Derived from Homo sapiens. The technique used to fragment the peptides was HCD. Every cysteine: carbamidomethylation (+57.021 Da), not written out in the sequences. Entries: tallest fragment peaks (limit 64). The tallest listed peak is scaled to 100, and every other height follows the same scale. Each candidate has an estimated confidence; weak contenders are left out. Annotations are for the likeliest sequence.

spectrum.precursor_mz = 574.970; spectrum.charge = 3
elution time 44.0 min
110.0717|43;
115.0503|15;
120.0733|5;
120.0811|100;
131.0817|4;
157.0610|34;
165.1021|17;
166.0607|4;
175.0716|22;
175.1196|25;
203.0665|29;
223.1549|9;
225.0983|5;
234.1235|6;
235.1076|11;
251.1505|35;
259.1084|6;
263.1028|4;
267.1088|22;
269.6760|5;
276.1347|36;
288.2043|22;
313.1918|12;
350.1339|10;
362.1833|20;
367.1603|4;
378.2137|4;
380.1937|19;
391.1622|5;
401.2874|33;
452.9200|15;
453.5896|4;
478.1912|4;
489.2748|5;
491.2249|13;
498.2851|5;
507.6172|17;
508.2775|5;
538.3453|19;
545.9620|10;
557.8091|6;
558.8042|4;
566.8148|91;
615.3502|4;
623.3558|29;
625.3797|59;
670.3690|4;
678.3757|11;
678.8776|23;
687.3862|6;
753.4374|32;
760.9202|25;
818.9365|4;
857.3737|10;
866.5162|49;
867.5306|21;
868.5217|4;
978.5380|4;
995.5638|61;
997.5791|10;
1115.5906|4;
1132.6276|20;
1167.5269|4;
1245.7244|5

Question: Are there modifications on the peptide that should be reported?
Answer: No, nothing to report.

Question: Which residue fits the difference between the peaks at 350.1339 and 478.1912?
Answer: Peak-to-peak difference 128.0573; matches glutamine (Q), residue mass 128.0586.

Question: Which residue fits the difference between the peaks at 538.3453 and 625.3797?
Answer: A difference of 87.0344 is observed; it matches serine (S), residue mass 87.0320.

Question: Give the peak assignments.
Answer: 175.1196 -> y1; 288.2043 -> y2; 401.2874 -> y3; 538.3453 -> y4; 269.6760 -> y4^2; 625.3797 -> y5; 313.1918 -> y5^2; 753.4374 -> y6; 866.5162 -> y7; 995.5638 -> y8; 498.2851 -> y8^2; 1132.6276 -> y9; 566.8148 -> y9^2; 1245.7244 -> y10; 623.3558 -> y10^2; 687.3862 -> y11^2; 760.9202 -> y12^2; 507.6172 -> y12^3; 545.9620 -> y13^3; 203.0665 -> b2; 350.1339 -> b3; 478.1912 -> b4; 857.3737 -> b7; 978.5380 -> y8-17; 489.2748 -> y8-18^2; 1115.5906 -> y9-17; 557.8091 -> y9-18^2; 678.3757 -> y11-18^2; 678.8776 -> y11-17^2; 1167.5269 -> b10-18; 175.0716 -> a2; 223.1549 -> internal LH-28; 225.0983 -> internal SH; 235.1076 -> internal DF-28; 251.1505 -> internal LH; 263.1028 -> internal DF; 267.1088 -> internal HE; 276.1347 -> internal FQ; 362.1833 -> internal LHE-18; 380.1937 -> internal LHE; 391.1622 -> internal DFQ; 110.0717 -> imm(H); 120.0811 -> imm(F)

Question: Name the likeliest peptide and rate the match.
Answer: SDFQLHELQSHLLR
How sure: 99%